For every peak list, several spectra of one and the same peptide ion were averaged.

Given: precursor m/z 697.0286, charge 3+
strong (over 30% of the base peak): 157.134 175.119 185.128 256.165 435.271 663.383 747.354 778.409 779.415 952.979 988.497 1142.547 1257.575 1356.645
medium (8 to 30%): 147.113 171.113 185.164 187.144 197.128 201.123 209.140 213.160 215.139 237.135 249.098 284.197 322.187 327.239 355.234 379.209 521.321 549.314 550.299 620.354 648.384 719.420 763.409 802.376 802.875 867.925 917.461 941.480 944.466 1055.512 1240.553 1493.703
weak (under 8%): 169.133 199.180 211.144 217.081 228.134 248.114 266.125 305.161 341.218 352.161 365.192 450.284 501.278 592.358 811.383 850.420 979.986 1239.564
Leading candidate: IAAVLQHVN[Deamidated]SNYDIDLFR
Estimated probability: 99%
Modified residues: deamidation on N9
Chemical formula: C94H145N25O29
Theoretical neutral mass: 2088.0640 Da
Matched intensity: 81%
Source protein: Alanine--tRNA ligase (alaS, P00957)
Position in protein: 244-261
Taxon: Escherichia coli
Peaks accounted for: 175.119 is y_1; 322.187 is y_2; 435.271 is y_3; 550.299 is y_4; 663.383 is y_5; 778.409 is y_6; 941.480 is y_7; 1055.512 is y_8; 1142.547 is y_9; 1257.575 is y_10; 1356.645 is y_11; 1493.703 is y_12; 747.354 is y_12^2+; 811.383 is y_13^2+; 867.925 is y_14^2+; 917.461 is y_15^2+; 952.979 is y_16^2+; 988.497 is y_17^2+; 185.128 is b_2; 256.165 is b_3; 355.234 is b_4; 305.161 is y_2-17; 1239.564 is y_10-18; 1240.553 is y_10-17; 802.376 is y_13-18^2+; 802.875 is y_13-17^2+; 944.466 is y_16-17^2+; 979.986 is y_17-17^2+; 157.134 is a_2; 327.239 is a_4; 171.113 is internal-AV; 185.164 is internal-VL-28; 209.140 is internal-HV-28; 213.160 is internal-VL; 237.135 is internal-HV; 266.125 is internal-QH; 284.197 is internal-AVL; 341.218 is internal-VLQ; 352.161 is internal-HVN[Deamidated]; 365.192 is internal-QHV; 379.209 is internal-LQH

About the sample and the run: The material is from Escherichia coli. Fragmentation method: HCD.